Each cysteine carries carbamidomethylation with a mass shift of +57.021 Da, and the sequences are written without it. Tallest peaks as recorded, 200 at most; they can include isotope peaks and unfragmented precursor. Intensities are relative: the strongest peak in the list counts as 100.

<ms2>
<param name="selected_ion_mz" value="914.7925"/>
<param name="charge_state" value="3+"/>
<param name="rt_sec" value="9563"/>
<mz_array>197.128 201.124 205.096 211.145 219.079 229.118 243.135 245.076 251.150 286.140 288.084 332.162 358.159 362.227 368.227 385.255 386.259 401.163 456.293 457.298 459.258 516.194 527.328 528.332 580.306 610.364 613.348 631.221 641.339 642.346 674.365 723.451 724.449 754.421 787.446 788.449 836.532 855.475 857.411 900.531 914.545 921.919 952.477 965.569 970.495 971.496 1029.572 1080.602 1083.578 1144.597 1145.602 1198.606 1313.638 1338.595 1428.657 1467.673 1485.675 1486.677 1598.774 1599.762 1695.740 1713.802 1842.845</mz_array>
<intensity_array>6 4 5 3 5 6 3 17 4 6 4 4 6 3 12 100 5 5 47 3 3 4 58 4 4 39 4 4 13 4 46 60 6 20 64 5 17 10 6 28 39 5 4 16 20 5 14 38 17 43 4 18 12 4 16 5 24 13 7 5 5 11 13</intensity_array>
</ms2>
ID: FGSVLHLTDLDDDGLDEIIM[+15.9949]AAPLR
Match confidence: 0.99
Not ruled out: none
Chemical formula: C120H192N30O41S | Mass error: -0.9 ppm | Explained intensity: 92% | Bond coverage: 18 of 24
Fragment ions: 385.255: y3, 456.293: y4, 527.328: y5, 674.365: y6, 787.446: y7, 900.531: y8, 1029.572: y9, 1144.597: y10, 205.096: b2, 641.339: b6, 754.421: b7, 855.475: b8, 970.495: b9, 1083.578: b10, 1198.606: b11, 1313.638: b12, 1428.657: b13, 1485.675: b14, 1598.774: b15, 1713.802: b16, 1842.845: b17, 921.919: b17^2, 368.227: y3-NH3, 610.364: y6-CH4SO, 723.451: y7-CH4SO, 836.532: y8-CH4SO, 965.569: y9-CH4SO, 1080.602: y10-CH4SO, 952.477: b9-H2O, 1467.673: b14-H2O, 613.348: a6, 201.124: int DL-CO, 211.145: int PL, 219.079: int M[+15.9949]A, 229.118: int DL, 243.135: int EI, 245.076: int DE, 251.150: int LH, 286.140: int DGL, 288.084: int DDG, 332.162: int IM[+15.9949]A, 358.159: int LDE, 401.163: int DDGL, 386.259: y3+i, 457.298: y4+i, 528.332: y5+i, 642.346: b6+i, 724.449: y7-CH4SO+i, 788.449: y7+i, 971.496: b9+i, 1145.602: y10+i, 1486.677: b14+i

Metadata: The digest was prepared with trypsin. Run on Q Exactive Plus.